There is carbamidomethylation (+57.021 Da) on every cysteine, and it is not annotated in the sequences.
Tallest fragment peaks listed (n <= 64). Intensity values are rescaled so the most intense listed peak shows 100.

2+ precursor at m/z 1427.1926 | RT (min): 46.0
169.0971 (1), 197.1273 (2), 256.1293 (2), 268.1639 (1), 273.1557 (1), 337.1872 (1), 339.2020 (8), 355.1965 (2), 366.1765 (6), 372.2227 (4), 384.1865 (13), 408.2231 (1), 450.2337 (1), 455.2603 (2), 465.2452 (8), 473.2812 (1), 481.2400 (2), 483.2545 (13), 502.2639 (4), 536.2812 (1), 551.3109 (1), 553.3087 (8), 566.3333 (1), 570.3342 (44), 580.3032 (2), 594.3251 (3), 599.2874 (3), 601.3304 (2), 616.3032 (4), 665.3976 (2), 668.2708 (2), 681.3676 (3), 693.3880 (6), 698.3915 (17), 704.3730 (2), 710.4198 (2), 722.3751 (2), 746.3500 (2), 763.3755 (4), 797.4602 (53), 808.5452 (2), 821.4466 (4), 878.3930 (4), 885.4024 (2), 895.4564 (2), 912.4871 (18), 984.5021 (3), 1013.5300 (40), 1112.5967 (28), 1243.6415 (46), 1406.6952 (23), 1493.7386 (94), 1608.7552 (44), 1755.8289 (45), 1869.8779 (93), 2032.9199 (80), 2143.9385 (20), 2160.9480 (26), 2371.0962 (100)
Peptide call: VPASQPIQYNFDSYMVTDVQPGQLR 0.99
Modifications: none
Monoisotopic mass: 2852.3803 Da
Explained intensity: 93%
Protein match: cytochrome-c oxidase (PPAR00522_LOCUS13761, A0A7S0V2N7)
Protein positions: 34-58
Observed mass: 2852.371 Da
Interpreted peaks: 2371.0962: y20; 1493.7386: y13; 1869.8779: y16; 2032.9199: y17; 797.4602: y7; 1243.6415: y11; 1755.8289: y15; 1608.7552: y14; 570.3342: y5; 1013.5300: y9; 1112.5967: y10; 1406.6952: y12; 2143.9385: y18-NH3; 912.4871: y8; 698.3915: y6; 483.2545: b5; 384.1865: PASQ internal; 339.2020: QPI internal; 553.3087: y5-NH3; 465.2452: b5-H2O; 693.3880: b7; 616.3032: PIQYN internal; 821.4466: b8; 763.3755: PIQYNF internal; 502.2639: PIQY internal; 681.3676: y6-NH3; 984.5021: b9; 594.3251: PASQPI internal; 455.2603: a5; 895.4564: y8-NH3; 665.3976: a7; 580.3032: b6; 355.1965: b4; 197.1273: b2; 256.1293: PAS internal; 481.2400: PASQP internal; 268.1639: b3; 337.1872: b4-H2O; 473.2812: y4; 169.0971: PA internal

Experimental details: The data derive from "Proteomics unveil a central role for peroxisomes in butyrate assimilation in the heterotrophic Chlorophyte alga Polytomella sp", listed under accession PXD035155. Species: Polytomella sp. SAG 198.80. For digestion, trypsin was used. The spectra were recorded on Q Exactive HF.